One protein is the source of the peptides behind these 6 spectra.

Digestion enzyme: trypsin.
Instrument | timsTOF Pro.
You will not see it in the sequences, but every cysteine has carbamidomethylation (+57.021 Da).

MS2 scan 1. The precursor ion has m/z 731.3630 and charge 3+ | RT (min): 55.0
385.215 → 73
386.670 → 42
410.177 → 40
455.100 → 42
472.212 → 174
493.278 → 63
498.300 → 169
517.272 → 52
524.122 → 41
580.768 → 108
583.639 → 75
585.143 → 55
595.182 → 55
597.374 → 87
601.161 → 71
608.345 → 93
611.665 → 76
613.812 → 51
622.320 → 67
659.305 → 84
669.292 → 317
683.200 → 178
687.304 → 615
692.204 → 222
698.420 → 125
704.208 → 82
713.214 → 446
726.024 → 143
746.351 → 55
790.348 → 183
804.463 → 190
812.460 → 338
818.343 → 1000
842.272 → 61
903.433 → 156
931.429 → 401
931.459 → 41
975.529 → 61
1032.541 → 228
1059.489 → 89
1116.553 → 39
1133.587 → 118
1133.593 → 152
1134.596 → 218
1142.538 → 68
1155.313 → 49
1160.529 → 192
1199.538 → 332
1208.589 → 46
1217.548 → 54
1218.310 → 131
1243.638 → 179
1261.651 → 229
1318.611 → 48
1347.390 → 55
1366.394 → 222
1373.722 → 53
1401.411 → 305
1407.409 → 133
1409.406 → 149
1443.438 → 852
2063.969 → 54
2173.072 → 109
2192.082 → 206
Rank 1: RDEAQSMIQTGYNTVLTHK
Posterior probability: 0.99
Labelled peaks: b7+ (818.343); b6+ (687.304); b8+ (931.429); y7+ (812.460); b11-H2O+ (1199.538); b6-H2O+ (669.292); y11+ (1261.651); y9+ (1032.541); precursor+ (2192.082); b10+ (1160.529); a7+ (790.348); y11-H2O+ (1243.638); b4+ (472.212); y4+ (498.300); a8+ (903.433); y10+ (1133.593); y6+ (698.420); b10++ (580.768); b9+ (1059.489); y5+ (597.374); a6+ (659.305); y3+ (385.215); b10-H2O+ (1142.538); y11-H2O++ (622.320); y8+ (975.529); b11+ (1217.548); y10-NH3+ (1116.553)

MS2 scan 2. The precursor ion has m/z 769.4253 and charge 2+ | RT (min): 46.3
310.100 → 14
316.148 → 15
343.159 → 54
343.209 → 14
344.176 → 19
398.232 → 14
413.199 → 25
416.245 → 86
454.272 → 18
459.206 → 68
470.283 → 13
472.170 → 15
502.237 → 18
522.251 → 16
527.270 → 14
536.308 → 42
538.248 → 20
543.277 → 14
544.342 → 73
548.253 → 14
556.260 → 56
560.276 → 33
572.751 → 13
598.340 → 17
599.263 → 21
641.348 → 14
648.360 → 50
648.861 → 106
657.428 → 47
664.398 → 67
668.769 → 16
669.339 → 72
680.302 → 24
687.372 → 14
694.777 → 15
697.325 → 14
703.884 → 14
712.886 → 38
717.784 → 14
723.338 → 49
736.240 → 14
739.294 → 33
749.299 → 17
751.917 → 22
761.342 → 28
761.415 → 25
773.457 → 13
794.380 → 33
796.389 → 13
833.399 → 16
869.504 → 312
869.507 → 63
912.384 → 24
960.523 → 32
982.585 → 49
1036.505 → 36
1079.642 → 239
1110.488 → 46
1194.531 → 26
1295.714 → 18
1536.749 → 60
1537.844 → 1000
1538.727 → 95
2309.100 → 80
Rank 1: IETDPLPDIKPATK
Posterior probability: 0.99
Labelled peaks: precursor+ (1537.844); y10+ (1079.642); y4+ (416.245); y5+ (544.342); b6+ (669.339); b4+ (459.206); internal-PLPDIK (664.398); y8+ (869.507); b5+ (556.260); y12++ (648.360); y9+ (982.585); y6+ (657.428); internal-PLPDI (536.308); y13++ (712.886); b5-H2O+ (538.248); b3+ (344.176); y12+ (1295.714); a6+ (641.348); y4-H2O+ (398.232); y13-H2O++ (703.884); b13-H2O++ (687.372)

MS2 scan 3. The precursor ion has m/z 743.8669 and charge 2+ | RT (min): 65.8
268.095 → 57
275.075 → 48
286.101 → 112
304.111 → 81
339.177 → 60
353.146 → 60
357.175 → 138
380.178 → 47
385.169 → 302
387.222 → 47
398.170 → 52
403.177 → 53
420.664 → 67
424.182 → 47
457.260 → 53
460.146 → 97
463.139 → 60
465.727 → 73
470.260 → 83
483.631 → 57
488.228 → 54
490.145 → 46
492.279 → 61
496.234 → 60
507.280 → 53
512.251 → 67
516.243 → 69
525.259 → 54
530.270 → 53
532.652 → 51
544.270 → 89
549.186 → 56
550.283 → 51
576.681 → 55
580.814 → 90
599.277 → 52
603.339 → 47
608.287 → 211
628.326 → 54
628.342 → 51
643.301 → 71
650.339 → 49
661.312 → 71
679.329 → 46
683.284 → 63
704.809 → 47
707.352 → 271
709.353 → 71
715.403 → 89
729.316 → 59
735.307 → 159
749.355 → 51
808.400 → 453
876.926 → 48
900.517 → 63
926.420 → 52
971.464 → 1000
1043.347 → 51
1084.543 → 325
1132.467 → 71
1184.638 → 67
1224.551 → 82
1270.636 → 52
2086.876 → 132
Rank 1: ESSVIYTVCLGMK
Posterior probability: 0.99
Labelled peaks: y8+ (971.464); y7+ (808.400); y9+ (1084.543); b4-H2O+ (385.169); y6+ (707.352); y5+ (608.287); b3-H2O+ (286.101); b3+ (304.111); b6-H2O+ (661.312); b4+ (403.177); y11+ (1270.636); internal-SSVI (387.222); b6+ (679.329)

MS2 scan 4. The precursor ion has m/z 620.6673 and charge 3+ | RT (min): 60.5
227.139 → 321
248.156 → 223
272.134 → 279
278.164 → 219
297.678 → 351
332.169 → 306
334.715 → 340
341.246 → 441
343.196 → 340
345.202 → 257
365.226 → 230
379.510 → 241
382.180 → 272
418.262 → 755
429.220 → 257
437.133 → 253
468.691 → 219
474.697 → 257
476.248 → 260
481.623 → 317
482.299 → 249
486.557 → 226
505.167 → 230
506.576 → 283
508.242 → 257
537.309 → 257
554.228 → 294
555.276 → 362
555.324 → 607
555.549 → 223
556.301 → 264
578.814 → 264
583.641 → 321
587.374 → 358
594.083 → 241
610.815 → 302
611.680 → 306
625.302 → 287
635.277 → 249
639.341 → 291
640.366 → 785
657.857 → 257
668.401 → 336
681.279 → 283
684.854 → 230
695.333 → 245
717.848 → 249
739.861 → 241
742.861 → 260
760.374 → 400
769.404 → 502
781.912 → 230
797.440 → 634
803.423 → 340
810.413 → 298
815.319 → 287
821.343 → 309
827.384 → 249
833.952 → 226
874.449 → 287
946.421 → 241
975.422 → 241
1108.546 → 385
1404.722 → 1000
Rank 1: LKVDPSLYM(ox)ELHGITK
Posterior probability: 0.98
Labelled peaks: y12+ (1404.722); b6+ (640.366); y4+ (418.262); y7+ (797.440); y5+ (555.324); b3+ (341.246); y13++ (760.374); internal-KVD (343.196); y6+ (668.401); y10++ (610.815); y10-CH4SO++ (578.814); y5-H2O+ (537.309); y2+ (248.156); y5++ (278.164)

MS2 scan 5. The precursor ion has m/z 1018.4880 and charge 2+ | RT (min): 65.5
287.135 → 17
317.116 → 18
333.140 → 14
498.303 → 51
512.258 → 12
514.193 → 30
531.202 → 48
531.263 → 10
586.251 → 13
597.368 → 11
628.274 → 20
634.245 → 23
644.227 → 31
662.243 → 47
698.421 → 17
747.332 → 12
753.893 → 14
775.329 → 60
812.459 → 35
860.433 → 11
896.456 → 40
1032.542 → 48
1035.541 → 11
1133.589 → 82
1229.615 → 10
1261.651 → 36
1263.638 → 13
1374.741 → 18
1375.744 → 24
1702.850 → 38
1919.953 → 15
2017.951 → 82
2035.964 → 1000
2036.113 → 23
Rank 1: DEAQSMIQTGYNTVLTHK
Posterior probability: 0.99
Labelled peaks: precursor+ (2035.964); y10+ (1133.589); b7+ (775.329); y4+ (498.303); y9+ (1032.542); b5+ (531.202); b6+ (662.243); y16++ (896.456); y15-H2O+ (1702.850); y11+ (1261.651); y7+ (812.459); b6-H2O+ (644.227); y12+ isotope (1375.744); a6+ (634.245); y12+ (1374.741); internal-AQS (287.135); y6+ (698.421); a7+ (747.332); y5+ (597.368)

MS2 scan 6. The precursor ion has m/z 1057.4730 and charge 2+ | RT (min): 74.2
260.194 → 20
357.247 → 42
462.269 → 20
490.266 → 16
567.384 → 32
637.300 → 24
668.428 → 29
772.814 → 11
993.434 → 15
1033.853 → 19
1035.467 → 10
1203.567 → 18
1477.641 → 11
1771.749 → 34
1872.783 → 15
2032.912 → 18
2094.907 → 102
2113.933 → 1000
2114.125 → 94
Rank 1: AGLTFM(ox)CNCDMETPIPLK
Posterior probability: 0.99
Labelled peaks: precursor+ (2113.933); y3+ (357.247); y14+ (1771.749); y5+ (567.384); y6+ (668.428); b6+ (637.300); a5+ (462.269); y2+ (260.194); y10+ (1203.567); b5+ (490.266); y15+ (1872.783); y16++ (993.434); y12+ (1477.641)

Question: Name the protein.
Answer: Complement C4 (c4, A0A6P6LD37, Carassius auratus).